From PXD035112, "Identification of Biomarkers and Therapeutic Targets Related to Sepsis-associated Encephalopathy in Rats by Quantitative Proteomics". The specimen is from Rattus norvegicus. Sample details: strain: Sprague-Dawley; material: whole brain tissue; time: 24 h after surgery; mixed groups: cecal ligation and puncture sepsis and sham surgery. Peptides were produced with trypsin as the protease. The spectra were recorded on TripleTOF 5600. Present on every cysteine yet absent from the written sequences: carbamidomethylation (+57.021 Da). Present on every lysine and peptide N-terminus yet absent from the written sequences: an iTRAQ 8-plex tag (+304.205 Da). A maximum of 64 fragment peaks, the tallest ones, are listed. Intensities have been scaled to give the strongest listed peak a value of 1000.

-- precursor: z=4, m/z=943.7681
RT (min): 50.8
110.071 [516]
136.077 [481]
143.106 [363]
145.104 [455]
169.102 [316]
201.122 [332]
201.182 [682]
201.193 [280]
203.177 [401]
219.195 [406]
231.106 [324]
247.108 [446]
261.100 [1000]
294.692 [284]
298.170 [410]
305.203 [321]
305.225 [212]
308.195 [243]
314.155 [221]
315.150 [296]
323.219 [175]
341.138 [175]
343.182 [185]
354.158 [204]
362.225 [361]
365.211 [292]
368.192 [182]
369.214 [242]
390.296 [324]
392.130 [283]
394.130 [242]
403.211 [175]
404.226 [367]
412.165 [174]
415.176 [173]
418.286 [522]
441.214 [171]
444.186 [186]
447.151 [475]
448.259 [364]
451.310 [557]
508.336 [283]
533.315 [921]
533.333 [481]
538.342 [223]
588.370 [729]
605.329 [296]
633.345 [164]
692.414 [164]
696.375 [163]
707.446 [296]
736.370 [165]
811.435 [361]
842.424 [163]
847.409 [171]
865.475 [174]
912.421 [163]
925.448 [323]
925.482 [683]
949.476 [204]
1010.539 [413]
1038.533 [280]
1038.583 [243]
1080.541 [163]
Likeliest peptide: LDYDNIPTVVFSHPPIGTVGLTEDEAVHK, 0.60
Neutral mass: 3771.043 Da
What each peak is:
mz,ion
110.071,imm H
136.077,imm Y
294.692,y2^2+
308.195,int(PPI)
365.211,int(PPIG)
390.296,a1
415.176,int(DEAV)
418.286,b1
451.310,y1
533.315,b2
588.370,y2
696.375,b3
925.448,b5
1010.539,a6
1038.533,b6
1080.541,y27^3+